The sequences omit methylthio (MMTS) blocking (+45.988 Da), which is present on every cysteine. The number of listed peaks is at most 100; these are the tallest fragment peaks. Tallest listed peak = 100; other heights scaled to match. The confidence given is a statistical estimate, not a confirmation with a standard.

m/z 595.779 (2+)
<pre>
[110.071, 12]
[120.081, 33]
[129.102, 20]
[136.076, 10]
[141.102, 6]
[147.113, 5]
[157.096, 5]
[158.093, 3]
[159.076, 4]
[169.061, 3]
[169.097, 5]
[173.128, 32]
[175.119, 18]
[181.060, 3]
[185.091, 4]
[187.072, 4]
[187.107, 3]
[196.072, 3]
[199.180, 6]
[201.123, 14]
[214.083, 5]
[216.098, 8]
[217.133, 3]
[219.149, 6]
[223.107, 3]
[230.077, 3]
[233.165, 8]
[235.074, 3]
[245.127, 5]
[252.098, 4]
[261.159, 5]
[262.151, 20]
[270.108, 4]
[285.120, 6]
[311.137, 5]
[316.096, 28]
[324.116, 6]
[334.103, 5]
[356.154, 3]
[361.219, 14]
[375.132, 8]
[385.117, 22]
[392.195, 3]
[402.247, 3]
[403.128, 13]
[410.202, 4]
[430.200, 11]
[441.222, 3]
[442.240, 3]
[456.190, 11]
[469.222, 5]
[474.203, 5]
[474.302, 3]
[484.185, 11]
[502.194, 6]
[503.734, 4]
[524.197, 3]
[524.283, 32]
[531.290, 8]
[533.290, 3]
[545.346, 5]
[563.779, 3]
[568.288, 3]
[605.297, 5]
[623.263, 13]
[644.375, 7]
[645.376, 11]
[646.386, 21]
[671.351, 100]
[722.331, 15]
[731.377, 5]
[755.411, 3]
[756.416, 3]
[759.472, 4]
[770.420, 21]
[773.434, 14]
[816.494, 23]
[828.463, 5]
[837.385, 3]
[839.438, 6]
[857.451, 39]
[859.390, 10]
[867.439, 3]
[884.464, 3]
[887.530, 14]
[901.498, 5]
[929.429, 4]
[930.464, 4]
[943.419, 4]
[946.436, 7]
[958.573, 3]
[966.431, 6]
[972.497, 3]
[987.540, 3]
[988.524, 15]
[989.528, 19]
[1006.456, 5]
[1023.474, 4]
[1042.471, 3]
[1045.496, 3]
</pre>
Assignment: EGM(+15.99)SVFYVSR - 0.99
Chemical formula: C52H79N13O17S
Calculated monoisotopic mass: 1189.5438 Da
Intensity explained: 40%
Cleavages seen: 8 of 9
From protein: Long-chain-fatty-acid--CoA ligase (Slc27a2, Q66HN6)
Position in protein: 175-184
Protein's organism: Rattus norvegicus
Measured neutral mass: 1189.543 Da
What each peak is: 120.081 Imm-F, 136.076 Imm-Y, 158.093 y1-17, 159.076 a2, 169.061 b2-18, 175.119 y1, 187.072 b2, 245.127 y2-17, 262.151 y2, 270.108 b3-64, 316.096 b3-18, 334.103 b3, 361.219 y3, 403.128 b4-18, 502.194 b5-18, 524.283 y4, 563.779 precursor-64^2+, 671.351 y5, 770.420 y6, 839.438 y7-18, 857.451 y7

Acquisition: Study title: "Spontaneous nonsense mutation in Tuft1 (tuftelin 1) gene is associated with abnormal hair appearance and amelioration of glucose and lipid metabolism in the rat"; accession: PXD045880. Species of origin: Rattus norvegicus. The study asks how a spontaneous nonsense mutation in the Tuft1 gene, found in the BXH6 recombinant inbred rat strain, affects glucose and lipid metabolism. Liver proteomes of four wild-type and four Tuft1 mutant BXH6 rats were compared by label-free DDA proteomics. Peptides were produced with trypsin as the protease. Spectra were recorded on Orbitrap Exploris 480 using HCD fragmentation.